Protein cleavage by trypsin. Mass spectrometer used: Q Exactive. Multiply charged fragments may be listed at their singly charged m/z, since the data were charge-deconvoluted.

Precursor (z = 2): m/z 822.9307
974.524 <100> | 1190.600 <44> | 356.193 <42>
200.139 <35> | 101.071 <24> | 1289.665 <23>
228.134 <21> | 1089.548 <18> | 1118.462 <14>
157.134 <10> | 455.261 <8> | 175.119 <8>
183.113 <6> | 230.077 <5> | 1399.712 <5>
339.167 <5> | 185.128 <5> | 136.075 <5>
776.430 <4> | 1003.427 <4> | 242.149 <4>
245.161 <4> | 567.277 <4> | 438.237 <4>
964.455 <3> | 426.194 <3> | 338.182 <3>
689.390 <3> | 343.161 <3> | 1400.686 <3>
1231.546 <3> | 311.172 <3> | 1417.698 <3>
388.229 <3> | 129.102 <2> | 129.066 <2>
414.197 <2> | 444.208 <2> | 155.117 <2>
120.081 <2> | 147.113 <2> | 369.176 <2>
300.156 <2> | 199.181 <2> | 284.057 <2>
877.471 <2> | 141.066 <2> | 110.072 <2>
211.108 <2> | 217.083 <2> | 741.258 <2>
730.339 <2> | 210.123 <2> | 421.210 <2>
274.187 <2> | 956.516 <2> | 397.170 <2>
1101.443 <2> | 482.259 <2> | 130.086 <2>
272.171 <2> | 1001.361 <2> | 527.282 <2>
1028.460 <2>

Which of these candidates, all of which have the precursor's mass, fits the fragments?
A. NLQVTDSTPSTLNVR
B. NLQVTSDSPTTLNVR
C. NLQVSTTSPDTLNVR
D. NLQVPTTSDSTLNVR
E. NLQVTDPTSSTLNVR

Option E: NLQVTDPTSSTLNVR.

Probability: 99%
Annotated peaks: 101.07 [immonium Q], 175.12 [y1], 200.14 [a2], 210.12 [b2-H2O], 211.11 [b2-NH3], 217.08 [internal TD], 228.13 [b2], 242.15 [internal LQ], 274.19 [y2], 338.18 [b3-H2O], 339.17 [b3-NH3], 356.19 [b3], 388.23 [y3], 438.24 [b4-NH3], 444.21 [internal QVTD], 455.26 [b4], 689.39 [y6], 776.43 [y7], 877.47 [y8], 956.52 [y9-H2O], 974.52 [y9], 1089.55 [y10], 1190.60 [y11], 1289.67 [y12], 1399.71 [y13-H2O], 1400.69 [y13-NH3]